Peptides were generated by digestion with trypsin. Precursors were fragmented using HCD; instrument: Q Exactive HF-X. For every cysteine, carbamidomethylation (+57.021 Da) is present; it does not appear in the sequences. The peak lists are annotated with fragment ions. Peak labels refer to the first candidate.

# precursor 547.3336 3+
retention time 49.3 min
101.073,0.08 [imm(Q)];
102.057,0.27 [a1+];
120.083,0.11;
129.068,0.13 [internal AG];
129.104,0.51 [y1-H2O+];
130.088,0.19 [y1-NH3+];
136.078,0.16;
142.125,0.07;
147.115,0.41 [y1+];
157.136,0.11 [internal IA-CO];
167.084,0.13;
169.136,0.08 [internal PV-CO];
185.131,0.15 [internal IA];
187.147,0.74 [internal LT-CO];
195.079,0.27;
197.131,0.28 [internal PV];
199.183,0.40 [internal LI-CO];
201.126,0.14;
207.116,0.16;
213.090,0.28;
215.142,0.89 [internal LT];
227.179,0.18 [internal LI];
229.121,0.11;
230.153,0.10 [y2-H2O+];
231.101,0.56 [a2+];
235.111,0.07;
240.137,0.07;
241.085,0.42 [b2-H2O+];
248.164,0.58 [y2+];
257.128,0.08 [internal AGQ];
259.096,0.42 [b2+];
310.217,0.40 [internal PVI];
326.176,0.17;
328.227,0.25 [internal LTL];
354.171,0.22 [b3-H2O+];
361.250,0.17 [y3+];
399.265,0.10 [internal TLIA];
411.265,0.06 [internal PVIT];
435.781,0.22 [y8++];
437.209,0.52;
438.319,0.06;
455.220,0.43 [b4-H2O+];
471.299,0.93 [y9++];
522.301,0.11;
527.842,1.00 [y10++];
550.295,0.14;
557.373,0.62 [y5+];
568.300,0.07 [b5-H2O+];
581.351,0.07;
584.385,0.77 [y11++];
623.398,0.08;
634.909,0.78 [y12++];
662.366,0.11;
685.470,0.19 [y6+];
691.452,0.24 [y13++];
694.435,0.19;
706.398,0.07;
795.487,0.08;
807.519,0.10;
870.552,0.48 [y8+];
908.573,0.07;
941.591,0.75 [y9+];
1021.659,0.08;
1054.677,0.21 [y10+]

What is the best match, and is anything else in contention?
EELTLIAGQKPVITK
Chance of being right: 99%
Alternative assignments: none in contention